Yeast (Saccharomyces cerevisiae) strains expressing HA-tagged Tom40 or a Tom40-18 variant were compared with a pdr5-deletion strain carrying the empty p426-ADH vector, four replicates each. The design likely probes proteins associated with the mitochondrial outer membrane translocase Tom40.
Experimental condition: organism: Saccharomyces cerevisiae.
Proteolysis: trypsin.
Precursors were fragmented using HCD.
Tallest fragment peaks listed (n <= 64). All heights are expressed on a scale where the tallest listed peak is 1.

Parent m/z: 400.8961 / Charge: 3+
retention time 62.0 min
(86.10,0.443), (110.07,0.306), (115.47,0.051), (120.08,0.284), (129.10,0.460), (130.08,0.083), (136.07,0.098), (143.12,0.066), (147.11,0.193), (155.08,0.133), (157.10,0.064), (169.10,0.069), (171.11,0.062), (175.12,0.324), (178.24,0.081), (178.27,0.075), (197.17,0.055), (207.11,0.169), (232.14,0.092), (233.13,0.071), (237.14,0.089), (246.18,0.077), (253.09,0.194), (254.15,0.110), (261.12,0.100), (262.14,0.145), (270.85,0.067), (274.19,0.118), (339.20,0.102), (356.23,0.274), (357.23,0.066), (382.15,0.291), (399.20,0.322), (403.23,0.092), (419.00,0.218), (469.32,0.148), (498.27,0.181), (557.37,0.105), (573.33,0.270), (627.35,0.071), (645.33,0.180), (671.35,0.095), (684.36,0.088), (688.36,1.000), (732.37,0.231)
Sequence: KGVAISFVHDK (99%)
PTMs: none; Elemental formula: C55H89N15O15; Error: +0.2 ppm; Intensity explained: 44%; Cleavages seen: 7 of 10; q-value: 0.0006; Neutral mass: 1199.666 Da; Order taken from the database: K1-A4
Fragment annotation:
129.10 → y1-H2O
86.10 → imm(L/I)
399.20 → y3
110.07 → imm(H)
120.08 → imm(F)
356.23 → b4
732.37 → y6
147.11 → y1
498.27 → y4
645.33 → y5
469.32 → b5
262.14 → y2
339.20 → b4-NH3
130.08 → y1-NH3
169.10 → b2-NH3